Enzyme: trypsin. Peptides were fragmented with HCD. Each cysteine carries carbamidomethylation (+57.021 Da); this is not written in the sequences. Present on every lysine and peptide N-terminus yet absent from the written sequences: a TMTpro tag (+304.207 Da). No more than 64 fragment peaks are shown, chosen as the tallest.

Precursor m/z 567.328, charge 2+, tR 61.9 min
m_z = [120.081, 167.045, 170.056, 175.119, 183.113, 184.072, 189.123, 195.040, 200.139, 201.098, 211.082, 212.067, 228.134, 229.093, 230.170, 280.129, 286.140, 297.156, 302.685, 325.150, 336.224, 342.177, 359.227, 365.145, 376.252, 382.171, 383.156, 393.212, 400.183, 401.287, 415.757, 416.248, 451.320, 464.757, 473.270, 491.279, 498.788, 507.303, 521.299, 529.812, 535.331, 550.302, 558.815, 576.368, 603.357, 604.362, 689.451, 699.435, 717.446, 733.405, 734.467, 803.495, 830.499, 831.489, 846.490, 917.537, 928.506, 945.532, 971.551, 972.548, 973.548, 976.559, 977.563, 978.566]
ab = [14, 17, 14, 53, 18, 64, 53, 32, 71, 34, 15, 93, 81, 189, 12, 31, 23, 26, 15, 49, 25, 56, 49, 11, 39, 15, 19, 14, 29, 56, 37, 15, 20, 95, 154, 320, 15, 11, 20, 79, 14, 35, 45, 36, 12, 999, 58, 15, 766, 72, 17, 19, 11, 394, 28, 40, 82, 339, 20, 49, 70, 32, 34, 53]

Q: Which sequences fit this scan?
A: ADLINNLG
Probability correct: 99%

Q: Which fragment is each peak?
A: 189.12 is y2, 200.14 is internal IN-CO, 201.10 is internal NN-CO, 228.13 is internal IN, 229.09 is internal NN, 286.14 is y3-NH3, 342.18 is internal INN, 376.25 is b1, 400.18 is y4-NH3, 473.27 is b2-H2O, 491.28 is b2, 558.82 is precursor-NH3++, 576.37 is a3, 604.36 is b3, 689.45 is a4, 699.44 is b4-H2O, 717.45 is b4, 803.50 is a5, 831.49 is b5, 917.54 is a6, 928.51 is b6-NH3, 945.53 is b6

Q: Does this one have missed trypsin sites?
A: There are none.

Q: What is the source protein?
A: Heat shock protein HSP 90-alpha (Hsp90aa1, P07901), residues 101 to 108 (not unique: other genes encoding it, 1).